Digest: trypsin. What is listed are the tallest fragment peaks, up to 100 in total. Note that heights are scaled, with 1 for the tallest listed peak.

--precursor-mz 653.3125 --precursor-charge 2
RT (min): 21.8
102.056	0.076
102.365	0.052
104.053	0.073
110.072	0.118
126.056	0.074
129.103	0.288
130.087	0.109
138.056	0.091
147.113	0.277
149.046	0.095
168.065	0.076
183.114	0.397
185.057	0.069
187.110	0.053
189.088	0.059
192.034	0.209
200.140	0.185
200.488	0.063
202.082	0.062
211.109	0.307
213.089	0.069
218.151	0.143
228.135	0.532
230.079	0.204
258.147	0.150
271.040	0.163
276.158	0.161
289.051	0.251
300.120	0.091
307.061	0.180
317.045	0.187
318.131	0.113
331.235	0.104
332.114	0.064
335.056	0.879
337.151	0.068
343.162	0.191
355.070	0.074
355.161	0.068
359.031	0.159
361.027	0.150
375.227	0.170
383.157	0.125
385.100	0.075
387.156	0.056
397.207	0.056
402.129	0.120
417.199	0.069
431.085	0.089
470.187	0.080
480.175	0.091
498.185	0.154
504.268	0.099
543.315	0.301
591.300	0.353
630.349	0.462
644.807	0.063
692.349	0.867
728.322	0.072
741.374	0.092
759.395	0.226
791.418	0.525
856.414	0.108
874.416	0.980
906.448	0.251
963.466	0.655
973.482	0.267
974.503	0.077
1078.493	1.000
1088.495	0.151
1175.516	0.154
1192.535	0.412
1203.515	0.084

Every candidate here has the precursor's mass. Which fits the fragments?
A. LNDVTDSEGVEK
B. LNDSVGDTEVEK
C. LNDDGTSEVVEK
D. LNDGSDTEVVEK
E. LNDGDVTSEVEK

E
Matching the b and y ions to the spectrum gives 8 for A, 9 for B, 9 for C, 9 for D and 13 for E.

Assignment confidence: firm
Fragment matches: 102.056 [immonium E] | 129.103 [y1-H2O] | 130.087 [y1-NH3] | 147.113 [y1] | 189.088 [int TS] | 200.140 [a2] | 202.082 [int ND-CO] | 211.109 [b2-NH3] | 228.135 [b2] | 230.079 [int ND] | 258.147 [y2-H2O] | 276.158 [y2] | 300.120 [int TSE-H2O] | 318.131 [int TSE] | 343.162 [b3] | 375.227 [y3] | 383.157 [b4-NH3] | 402.129 [int NDGD] | 417.199 [int VTSE] | 498.185 [b5-NH3] | 504.268 [y4] | 591.300 [y5] | 644.807 [p-NH3++] | 692.349 [y6] | 791.418 [y7] | 906.448 [y8] | 963.466 [y9] | 1078.493 [y10] | 1175.516 [y11-NH3] | 1192.535 [y11]